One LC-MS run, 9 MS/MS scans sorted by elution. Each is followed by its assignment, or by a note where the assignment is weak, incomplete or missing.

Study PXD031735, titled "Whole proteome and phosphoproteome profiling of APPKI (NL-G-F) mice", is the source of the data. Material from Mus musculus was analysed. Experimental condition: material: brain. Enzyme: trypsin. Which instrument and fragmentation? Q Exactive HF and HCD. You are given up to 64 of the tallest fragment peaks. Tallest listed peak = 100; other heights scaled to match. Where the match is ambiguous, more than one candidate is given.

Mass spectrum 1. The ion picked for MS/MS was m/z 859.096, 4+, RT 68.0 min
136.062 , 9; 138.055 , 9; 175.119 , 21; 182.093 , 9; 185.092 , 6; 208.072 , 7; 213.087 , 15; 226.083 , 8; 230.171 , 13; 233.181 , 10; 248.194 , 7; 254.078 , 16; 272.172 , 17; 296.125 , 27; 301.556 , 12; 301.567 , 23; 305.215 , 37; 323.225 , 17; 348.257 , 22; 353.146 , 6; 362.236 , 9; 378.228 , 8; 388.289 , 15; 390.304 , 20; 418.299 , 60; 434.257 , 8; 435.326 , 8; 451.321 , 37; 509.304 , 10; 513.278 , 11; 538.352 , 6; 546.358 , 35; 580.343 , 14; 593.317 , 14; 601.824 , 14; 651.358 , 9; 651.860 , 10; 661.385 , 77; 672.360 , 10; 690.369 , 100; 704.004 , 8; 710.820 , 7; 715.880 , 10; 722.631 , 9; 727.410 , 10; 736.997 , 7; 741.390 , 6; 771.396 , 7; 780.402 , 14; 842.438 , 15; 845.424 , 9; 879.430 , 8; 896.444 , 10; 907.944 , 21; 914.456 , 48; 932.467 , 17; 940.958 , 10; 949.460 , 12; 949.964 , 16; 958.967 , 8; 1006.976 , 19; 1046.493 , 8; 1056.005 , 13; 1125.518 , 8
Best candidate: [+304.2071]-LQDSS[+79.9663]DPDT[+79.9663]GS[+79.9663]EEEVSSRLS[+79.9663]PPHSPR
P(correct): 0.35
Next best: [+304.2071]-LQDS[+79.9663]SDPDT[+79.9663]GS[+79.9663]EEEVSSRLS[+79.9663]PPHSPR (0.30); [+304.2071]-LQDSS[+79.9663]DPDT[+79.9663]GS[+79.9663]EEEVSS[+79.9663]RLSPPHSPR (0.05)
Peak identities, assuming the first:
- y1, 175.12
- y2, 272.17
- whole tag, 305.22
- a1, 390.30
- b1, 418.30
- b2, 546.36
- y5, 593.32
- y11-H3PO4++, 601.82
- y12-H3PO4++, 651.36
- y12-H3PO4++ 13C, 651.86
- b3, 661.39
- y6-H2O, 672.36
- y6, 690.37
- y13-H3PO4++, 715.88
- y14-H3PO4++, 780.40
- b6-H3PO4, 932.47

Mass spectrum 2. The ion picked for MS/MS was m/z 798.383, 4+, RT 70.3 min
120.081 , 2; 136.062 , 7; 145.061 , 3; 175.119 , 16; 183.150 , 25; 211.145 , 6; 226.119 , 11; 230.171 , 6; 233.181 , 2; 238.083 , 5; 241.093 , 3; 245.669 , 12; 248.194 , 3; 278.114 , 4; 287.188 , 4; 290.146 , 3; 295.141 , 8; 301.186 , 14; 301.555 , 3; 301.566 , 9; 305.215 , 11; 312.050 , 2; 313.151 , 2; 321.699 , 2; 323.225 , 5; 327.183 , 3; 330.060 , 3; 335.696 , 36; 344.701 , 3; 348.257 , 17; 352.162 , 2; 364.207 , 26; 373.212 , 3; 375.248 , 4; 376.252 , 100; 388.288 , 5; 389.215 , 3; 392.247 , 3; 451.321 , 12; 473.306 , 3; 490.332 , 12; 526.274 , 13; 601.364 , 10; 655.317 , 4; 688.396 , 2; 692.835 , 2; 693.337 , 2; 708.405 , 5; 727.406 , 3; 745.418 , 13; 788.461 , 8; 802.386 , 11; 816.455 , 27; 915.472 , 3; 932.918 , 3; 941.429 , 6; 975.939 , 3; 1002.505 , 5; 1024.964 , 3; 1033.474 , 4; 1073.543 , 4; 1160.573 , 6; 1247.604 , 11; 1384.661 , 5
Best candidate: [+304.2071]-APQSGAPLPSS[+79.9663]GNEQHSSASIFEHVDR via the M+1 peak
P(correct): 0.85
Next best: [+304.2071]-APQSGAPLPS[+79.9663]SGNEQHSSASIFEHVDR via the M+1 peak (0.10)
Intensity explained: 64%
Bond coverage: 18 of 26
Residues the ladder does not order: P7-Q15
Peak identities, assuming the first:
- immonium F, 120.08
- internal SG, 145.06
- y1, 175.12
- internal PL-CO, 183.15
- internal PL, 211.15
- internal PQ, 226.12
- y2, 290.15
- internal PQS-H2O, 295.14
- whole tag, 305.22
- internal PQS, 313.15
- a1, 348.26
- internal HVD, 352.16
- b1, 376.25
- y3, 389.22
- b2, 473.31
- y4, 526.27
- b3, 601.36
- y5, 655.32
- b4, 688.40
- y12++, 692.84
- y12++ 13C, 693.34
- b5-H2O, 727.41
- b5, 745.42
- a6, 788.46
- y6, 802.39
- b6, 816.46
- y7, 915.47
- y17-H3PO4++, 941.43
- y8, 1002.51
- y19-H3PO4++, 1033.47
- y9, 1073.54
- y10, 1160.57
- y11, 1247.60
- y12, 1384.66

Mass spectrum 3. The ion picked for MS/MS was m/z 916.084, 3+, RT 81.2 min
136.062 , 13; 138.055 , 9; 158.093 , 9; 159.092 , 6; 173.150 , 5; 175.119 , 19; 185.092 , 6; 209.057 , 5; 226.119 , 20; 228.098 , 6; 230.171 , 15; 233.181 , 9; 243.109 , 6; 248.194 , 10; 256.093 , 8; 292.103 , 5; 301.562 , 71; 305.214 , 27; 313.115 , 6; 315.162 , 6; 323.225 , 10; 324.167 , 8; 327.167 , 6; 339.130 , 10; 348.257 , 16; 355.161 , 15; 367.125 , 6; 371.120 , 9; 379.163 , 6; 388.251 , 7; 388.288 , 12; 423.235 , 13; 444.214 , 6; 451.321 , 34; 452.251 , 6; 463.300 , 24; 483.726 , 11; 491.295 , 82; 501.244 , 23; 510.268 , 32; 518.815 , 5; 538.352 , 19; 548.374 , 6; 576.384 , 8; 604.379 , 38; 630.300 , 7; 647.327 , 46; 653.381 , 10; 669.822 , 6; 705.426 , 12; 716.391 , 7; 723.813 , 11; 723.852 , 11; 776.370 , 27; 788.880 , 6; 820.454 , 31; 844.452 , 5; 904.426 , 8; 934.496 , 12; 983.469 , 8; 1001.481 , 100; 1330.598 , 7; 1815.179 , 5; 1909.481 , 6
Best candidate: [+304.2071]-WITDNQDS[+79.9663]ADVDPQEHSFTR via the M+1 peak
P(correct): 0.90
Next best: none in contention
Intensity explained: 60%
Bond coverage: 13 of 19
Residues the ladder does not order: Q6-A9, D10-D12, F18-T19
Peak identities:
- y1-NH3, 158.09
- immonium W, 159.09
- y1, 175.12
- internal PQ, 226.12
- internal NQ, 243.11
- whole tag, 305.21
- y5-H2O++, 315.16
- y5++, 324.17
- internal PQE, 355.16
- y3, 423.24
- a1, 463.30
- b1, 491.30
- y8++, 501.24
- y4, 510.27
- a2, 576.38
- b2, 604.38
- y5-NH3, 630.30
- y5, 647.33
- b3, 705.43
- y6, 776.37
- b4, 820.45
- y7, 904.43
- b5, 934.50
- y8-H2O, 983.47
- y8, 1001.48
- y11, 1330.60

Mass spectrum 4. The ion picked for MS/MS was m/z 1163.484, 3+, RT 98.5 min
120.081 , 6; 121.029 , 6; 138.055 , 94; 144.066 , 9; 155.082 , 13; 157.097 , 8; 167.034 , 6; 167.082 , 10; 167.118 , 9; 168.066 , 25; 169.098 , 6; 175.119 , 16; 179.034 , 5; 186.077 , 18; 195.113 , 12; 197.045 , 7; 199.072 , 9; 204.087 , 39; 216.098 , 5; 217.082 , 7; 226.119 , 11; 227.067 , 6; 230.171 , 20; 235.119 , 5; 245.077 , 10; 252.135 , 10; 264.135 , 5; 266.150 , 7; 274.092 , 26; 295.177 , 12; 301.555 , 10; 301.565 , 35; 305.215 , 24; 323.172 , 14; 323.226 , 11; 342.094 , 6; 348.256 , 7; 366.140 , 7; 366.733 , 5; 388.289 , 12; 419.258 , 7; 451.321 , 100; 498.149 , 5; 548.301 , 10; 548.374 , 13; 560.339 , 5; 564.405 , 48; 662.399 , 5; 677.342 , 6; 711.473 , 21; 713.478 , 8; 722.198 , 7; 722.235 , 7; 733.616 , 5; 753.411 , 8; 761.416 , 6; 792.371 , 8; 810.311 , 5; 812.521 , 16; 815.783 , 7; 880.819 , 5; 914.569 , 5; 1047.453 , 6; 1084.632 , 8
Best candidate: [+304.2071]-NEEDS[+79.9663]EGS[+79.9663]SDEDEDEDGVGNTTFLK[+304.2071] via the M+2 peak
P(correct): 0.45
Next best: [+304.2071]-NEEDS[+79.9663]EGSS[+79.9663]DEDEDEDGVGNTTFLK[+304.2071] via the M+2 peak (0.40)
Peak identities, assuming the first:
- immonium F, 120.08
- whole tag, 305.22
- b1, 419.26
- y1, 451.32
- b2, 548.30
- y2, 564.41
- b3, 677.34
- y3, 711.47
- b4, 792.37
- y4, 812.52
- b7-H3PO4, 1047.45
- y7, 1084.63

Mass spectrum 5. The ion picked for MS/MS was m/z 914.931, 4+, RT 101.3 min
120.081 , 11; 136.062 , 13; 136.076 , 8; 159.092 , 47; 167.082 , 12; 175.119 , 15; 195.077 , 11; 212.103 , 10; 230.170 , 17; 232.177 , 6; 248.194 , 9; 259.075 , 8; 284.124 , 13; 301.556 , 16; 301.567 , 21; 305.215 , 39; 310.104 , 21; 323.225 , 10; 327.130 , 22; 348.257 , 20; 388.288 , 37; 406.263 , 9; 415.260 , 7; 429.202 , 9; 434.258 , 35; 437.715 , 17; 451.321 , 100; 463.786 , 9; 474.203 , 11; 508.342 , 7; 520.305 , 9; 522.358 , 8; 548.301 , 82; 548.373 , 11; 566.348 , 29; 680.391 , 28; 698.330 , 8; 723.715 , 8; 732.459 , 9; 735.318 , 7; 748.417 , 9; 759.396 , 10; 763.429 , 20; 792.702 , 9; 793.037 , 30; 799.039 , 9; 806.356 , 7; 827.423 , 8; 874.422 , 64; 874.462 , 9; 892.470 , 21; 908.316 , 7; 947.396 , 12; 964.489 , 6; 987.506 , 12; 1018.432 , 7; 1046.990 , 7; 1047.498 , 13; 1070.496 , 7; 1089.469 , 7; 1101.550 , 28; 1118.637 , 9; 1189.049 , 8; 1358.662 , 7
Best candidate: [+304.2071]-ENPNDLGGWAAHGDRES[+79.9663]PADLLEM[+15.9949]NDK[+304.2071] via the M+1 peak
P(correct): 0.90
Next best: none in contention
Intensity explained: 57%
Bond coverage: 11 of 26
Residues the ladder does not order: P3-N4, W9-A10, A11-E23
Peak identities:
- immonium W, 159.09
- internal NP, 212.10
- internal PAD, 284.12
- whole tag, 305.22
- internal PND, 327.13
- a1, 406.26
- b1, 434.26
- y1, 451.32
- a2, 520.31
- b2, 548.30
- y2, 566.35
- y3, 680.39
- b4, 759.40
- y4-CH4SO, 763.43
- y4, 827.42
- b5, 874.42
- y5-CH4SO, 892.47
- b6, 987.51
- b17-H3PO4++, 1046.99
- b17-H3PO4++ 13C, 1047.50
- b8, 1101.55
- y7-CH4SO, 1118.64
- b10, 1358.66

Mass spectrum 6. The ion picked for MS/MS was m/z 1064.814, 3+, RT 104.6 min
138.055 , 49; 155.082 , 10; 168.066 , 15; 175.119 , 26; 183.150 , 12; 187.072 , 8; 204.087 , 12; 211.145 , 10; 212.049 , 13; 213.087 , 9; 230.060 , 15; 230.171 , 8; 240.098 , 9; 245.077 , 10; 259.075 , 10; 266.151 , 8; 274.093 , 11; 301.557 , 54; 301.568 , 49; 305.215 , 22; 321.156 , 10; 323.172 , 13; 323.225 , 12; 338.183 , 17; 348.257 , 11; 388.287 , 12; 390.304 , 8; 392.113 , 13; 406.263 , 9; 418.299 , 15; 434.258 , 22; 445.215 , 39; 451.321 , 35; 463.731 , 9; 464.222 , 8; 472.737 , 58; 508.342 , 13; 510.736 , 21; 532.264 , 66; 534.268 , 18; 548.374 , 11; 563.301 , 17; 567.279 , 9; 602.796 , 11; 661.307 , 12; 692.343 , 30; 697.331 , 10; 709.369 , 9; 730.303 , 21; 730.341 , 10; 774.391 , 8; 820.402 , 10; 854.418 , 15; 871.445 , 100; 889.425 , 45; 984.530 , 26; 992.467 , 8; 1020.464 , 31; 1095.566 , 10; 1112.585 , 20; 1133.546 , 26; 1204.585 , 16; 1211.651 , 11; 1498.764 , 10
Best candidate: [+304.2071]-EEEQS[+79.9663]MLAM[+15.9949]EDEGTVQLPLEGHYR via the M+1 peak
P(correct): 0.99
Next best: none in contention
Intensity explained: 51%
Bond coverage: 14 of 23
Residues the ladder does not order: S5-D11, E12-T14, G21-H22
Peak identities:
- y1, 175.12
- internal LP-CO, 183.15
- internal EG, 187.07
- internal LP, 211.15
- internal ED, 245.08
- whole tag, 305.22
- y2-NH3, 321.16
- y2, 338.18
- internal M[+15.9949]ED, 392.11
- a1, 406.26
- b1, 434.26
- y4, 532.26
- internal PLEGH, 534.27
- b2, 563.30
- y5, 661.31
- b3, 692.34
- internal PLEGHY, 697.33
- y6, 774.39
- b4, 820.40
- y7-NH3, 854.42
- y7, 871.45
- b5-H3PO4, 889.43
- y8, 984.53
- b6-H3PO4, 1020.46
- y9-NH3, 1095.57
- y9, 1112.59
- b7-H3PO4, 1133.55
- b8-H3PO4, 1204.59
- y10, 1211.65
- y13, 1498.76

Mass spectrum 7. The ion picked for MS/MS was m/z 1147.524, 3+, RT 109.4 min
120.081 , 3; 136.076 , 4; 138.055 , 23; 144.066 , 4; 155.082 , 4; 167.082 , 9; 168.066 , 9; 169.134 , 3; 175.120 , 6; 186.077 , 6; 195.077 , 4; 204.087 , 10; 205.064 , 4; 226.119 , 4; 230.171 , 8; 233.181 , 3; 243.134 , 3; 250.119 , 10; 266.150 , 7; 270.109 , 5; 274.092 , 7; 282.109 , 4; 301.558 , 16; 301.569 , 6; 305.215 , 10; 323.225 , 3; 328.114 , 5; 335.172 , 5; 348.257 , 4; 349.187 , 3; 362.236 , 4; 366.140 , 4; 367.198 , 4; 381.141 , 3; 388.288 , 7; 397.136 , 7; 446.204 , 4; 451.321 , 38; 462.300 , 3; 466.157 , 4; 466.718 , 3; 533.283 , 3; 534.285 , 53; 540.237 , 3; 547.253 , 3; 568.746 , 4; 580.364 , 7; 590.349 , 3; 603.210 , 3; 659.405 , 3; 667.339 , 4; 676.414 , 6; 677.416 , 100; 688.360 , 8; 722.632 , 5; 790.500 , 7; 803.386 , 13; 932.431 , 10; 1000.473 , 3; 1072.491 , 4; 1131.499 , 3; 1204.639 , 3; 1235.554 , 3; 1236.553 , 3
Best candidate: [+304.2071]-GGDPGDEM[+15.9949]GVLEVES[+79.9663]PVS[+79.9663]PDDSLPEK[+304.2071] via the M+1 peak
P(correct): 0.85
Next best: none in contention
Intensity explained: 55%
Bond coverage: 11 of 25
Residues the ladder does not order: G2-D3, P4-G5, M8-V10, L11-S18, P19-S22
Peak identities:
- internal PG, 155.08
- internal M[+15.9949]G, 205.06
- internal LE, 243.13
- internal GDP, 270.11
- whole tag, 305.22
- internal PDD, 328.11
- b1, 362.24
- y1, 451.32
- b3, 534.29
- y2, 580.36
- internal PGDEM[+15.9949]G, 603.21
- y3-H2O, 659.41
- y3, 677.42
- b5, 688.36
- y4, 790.50
- b6, 803.39
- b7, 932.43
- b9-CH4SO, 1072.49
- y8, 1204.64
- b10, 1235.55
- b10 13C, 1236.55

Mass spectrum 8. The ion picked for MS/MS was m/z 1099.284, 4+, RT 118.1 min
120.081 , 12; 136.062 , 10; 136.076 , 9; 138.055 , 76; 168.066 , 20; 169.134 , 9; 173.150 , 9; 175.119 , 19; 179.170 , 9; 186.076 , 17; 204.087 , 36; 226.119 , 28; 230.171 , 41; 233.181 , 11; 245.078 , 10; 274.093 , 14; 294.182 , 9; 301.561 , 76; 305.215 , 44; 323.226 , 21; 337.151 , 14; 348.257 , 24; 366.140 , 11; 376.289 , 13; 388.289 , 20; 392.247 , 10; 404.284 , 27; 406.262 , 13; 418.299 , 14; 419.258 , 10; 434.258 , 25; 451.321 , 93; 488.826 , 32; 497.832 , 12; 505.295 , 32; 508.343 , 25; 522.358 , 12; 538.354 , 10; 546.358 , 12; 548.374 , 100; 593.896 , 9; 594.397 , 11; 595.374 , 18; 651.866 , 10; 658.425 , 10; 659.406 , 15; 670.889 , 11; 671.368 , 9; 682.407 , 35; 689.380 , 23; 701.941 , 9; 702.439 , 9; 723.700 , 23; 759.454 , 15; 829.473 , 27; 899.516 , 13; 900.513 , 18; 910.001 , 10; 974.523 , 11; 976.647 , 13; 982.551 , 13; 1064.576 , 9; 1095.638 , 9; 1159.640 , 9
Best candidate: [+304.2071]-EAPSPLM[+15.9949]IHS[+79.9663]PQMPQFQS[+79.9663]LTHQSPPQQN[+0.9840]VQPK[+304.2071] via the M+1 peak
P(correct): 0.25
Next best: [+304.2071]-EAPSPLM[+15.9949]IHS[+79.9663]PQMPQFQSLTHQS[+79.9663]PPQQNVQPK[+304.2071] via the M+2 peak (0.20); [+304.2071]-EAPSPLM[+15.9949]IHS[+79.9663]PQMPQFQS[+79.9663]LTHQSPPQQ[+0.9840]NVQPK[+304.2071] via the M+1 peak (0.05); [+304.2071]-EAPSPLM[+15.9949]IHS[+79.9663]PQMPQFQS[+79.9663]LTHQSPPQ[+0.9840]QNVQPK[+304.2071] via the M+1 peak (0.05)
Peak identities, assuming the first:
- immonium F, 120.08
- whole tag, 305.22
- a1, 406.26
- b1, 434.26
- y1, 451.32
- b2, 505.30
- y2, 548.37
- y3-H2O, 658.43
- y3-NH3, 659.41
- b4-H2O, 671.37
- b4, 689.38
- b6, 899.52
- b6 13C, 900.51
- b7-CH4SO, 982.55
- b8-CH4SO, 1095.64
- b8, 1159.64

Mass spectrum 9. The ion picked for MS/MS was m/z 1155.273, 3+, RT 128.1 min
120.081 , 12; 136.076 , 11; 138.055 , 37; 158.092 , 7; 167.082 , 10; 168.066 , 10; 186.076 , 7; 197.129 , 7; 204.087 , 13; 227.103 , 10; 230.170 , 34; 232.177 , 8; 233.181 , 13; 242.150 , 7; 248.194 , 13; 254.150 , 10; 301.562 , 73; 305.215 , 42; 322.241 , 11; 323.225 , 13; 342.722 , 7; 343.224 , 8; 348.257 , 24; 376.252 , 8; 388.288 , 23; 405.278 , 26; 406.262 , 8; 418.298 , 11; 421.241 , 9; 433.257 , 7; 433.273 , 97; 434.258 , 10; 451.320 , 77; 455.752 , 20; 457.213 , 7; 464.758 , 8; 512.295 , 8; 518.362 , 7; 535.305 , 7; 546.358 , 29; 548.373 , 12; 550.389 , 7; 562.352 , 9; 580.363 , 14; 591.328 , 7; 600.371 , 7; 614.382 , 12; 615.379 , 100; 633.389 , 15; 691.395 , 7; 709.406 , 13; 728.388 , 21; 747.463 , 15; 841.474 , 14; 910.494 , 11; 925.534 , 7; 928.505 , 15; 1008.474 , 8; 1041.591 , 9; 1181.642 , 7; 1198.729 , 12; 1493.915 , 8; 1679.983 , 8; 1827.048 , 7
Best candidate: [+304.2071]-QLS[+79.9663]PESLGTLQFGELS[+79.9663]LGK[+304.2071]EEK[+304.2071] via the M+1 peak
P(correct): 0.95
Next best: none in contention
Intensity explained: 50%
Bond coverage: 6 of 21
Residues the ladder does not order: S3-L17, G18-K19
Peak identities:
- immonium F, 120.08
- internal PE, 227.10
- internal LQ, 242.15
- whole tag, 305.22
- a1, 405.28
- b1, 433.27
- y1, 451.32
- a2, 518.36
- b2, 546.36
- y2-H2O, 562.35
- y2, 580.36
- b3-H3PO4, 615.38
- y3-H2O, 691.40
- y3, 709.41
- y8-H3PO4++, 747.46
- b5-H3PO4, 841.47
- b6-H3PO4, 928.51
- b6-H2O, 1008.47
- b7-H3PO4, 1041.59
- y5, 1198.73
- y8-H3PO4, 1493.92
- y10-H3PO4, 1679.98
- y11-H3PO4, 1827.05